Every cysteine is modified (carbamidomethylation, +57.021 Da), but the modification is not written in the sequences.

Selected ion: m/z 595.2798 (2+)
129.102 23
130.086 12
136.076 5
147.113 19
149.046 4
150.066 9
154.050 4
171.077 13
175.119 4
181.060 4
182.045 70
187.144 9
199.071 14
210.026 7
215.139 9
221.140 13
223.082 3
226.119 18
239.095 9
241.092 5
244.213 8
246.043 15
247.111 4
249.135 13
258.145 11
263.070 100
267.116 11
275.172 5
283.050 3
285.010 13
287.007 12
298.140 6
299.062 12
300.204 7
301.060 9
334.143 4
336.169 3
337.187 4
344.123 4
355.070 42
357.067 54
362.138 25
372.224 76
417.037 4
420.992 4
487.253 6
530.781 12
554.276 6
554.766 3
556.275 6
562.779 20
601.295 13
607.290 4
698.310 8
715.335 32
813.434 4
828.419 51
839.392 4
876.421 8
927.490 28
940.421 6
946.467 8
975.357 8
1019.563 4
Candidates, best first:
1. DM[Oxidation]VLNNDPQK (prob. 0.99)
PTMs: oxidation on M2
Calculated mass: 1188.5445 Da
Precursor mass error: +0.5 ppm
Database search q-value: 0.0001
From protein: Sulfotransferase (EHI_140740, C4M3P6)
Residues: 396-405
Protein's organism: Entamoeba histolytica
Stretches of unproven order: D1-M2
Peak annotations: 129.102 is y1-H2O, 130.086 is y1-NH3, 147.113 is y1, 199.071 is b2-CH4SO, 226.119 is int. PQ, 247.111 is int. M[Oxidation]V, 258.145 is y2-NH3, 263.070 is b2, 275.172 is y2, 298.140 is b3-CH4SO, 334.143 is a3, 344.123 is int. NND, 362.138 is b3, 372.224 is y3, 487.253 is y4, 601.295 is y5, 698.310 is y6-NH3, 715.335 is y6, 828.419 is y7, 927.490 is y8

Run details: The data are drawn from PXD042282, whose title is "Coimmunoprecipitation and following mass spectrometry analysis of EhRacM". The biological source of the sample is Entamoeba histolytica HM-1:IMSS. Proteins were digested with trypsin. Spectra were acquired on Orbitrap Fusion Lumos.